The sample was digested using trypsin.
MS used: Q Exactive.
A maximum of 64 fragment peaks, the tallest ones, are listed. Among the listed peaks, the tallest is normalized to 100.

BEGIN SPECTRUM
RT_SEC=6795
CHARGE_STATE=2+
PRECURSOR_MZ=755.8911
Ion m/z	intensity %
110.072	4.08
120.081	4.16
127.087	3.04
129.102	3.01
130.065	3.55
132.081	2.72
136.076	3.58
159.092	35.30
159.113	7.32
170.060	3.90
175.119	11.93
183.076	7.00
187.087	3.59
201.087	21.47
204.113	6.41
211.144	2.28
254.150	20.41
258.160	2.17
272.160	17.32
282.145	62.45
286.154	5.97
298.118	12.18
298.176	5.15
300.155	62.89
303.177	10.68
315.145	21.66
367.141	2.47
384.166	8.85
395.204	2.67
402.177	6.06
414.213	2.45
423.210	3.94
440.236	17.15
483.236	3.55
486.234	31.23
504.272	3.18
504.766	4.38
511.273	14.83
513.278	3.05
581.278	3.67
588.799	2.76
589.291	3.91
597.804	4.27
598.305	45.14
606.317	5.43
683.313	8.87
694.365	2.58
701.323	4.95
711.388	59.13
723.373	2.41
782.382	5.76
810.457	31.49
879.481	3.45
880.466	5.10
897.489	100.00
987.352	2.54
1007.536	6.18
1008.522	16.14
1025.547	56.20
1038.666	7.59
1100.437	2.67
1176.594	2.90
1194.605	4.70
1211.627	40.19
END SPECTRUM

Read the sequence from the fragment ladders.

The precursor appears at m/z 755.8911 with charge 2+; its neutral mass is 1509.768 Da.

For the y series, read from the C-terminus and start from water plus a proton (19.018):
y1 175.119: +156.101 = R
y2 303.177: +128.058 = Q
y3 440.236: +137.059 = H
y4 511.273: +71.037 = A
y5 598.305: +87.032 = S
y6 711.388: +113.083 = L/I
y7 810.457: +99.069 = V
y8 897.489: +87.032 = S
y9 1025.547: +128.058 = Q
y10 1211.627: +186.080 = W
From the last y ion to the intact peptide (MH+): 299.15 = a gap that fits L/I + W (order open)

We read the b series from the N-terminus, starting from a proton (1.007):
b2 201.087: +200.080 = a gap that fits A + E (order open)
b3 300.155: +99.068 = V
b4 486.234: +186.079 = W
b6 701.323: +215.089 = a gap that fits N + T, or Q + S (order open)

That gives (200.080 Da)VWQSVLSAHQR; these steps do not settle the rest. Each L may be isoleucine.

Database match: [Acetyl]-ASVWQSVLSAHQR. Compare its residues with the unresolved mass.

200.080 = [Acetyl]-AS (calculated 200.080)
Peptide mass: 1509.769 Da (calculated).

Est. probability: 0.99
Fragment assignments:
110.072,imm. H
159.092,imm. W
175.119,y1
183.076,b2-H2O
201.087,b2
272.160,a3
282.145,b3-H2O
286.154,y2-NH3
300.155,b3
303.177,y2
315.145,internal WQ
384.166,internal WQS-H2O
402.177,internal WQS
414.213,internal VWQ
423.210,y3-NH3
440.236,y3
486.234,b4
504.272,y9-H2O++
504.766,y9-NH3++
511.273,y4
513.278,y9++
581.278,y5-NH3
597.804,y10-NH3++
598.305,y5
606.317,y10++
683.313,b6-H2O
694.365,y6-NH3
701.323,b6
711.388,y6
782.382,b7-H2O
810.457,y7
879.481,y8-H2O
880.466,y8-NH3
897.489,y8
1007.536,y9-H2O
1008.522,y9-NH3
1025.547,y9
1194.605,y10-NH3
1211.627,y10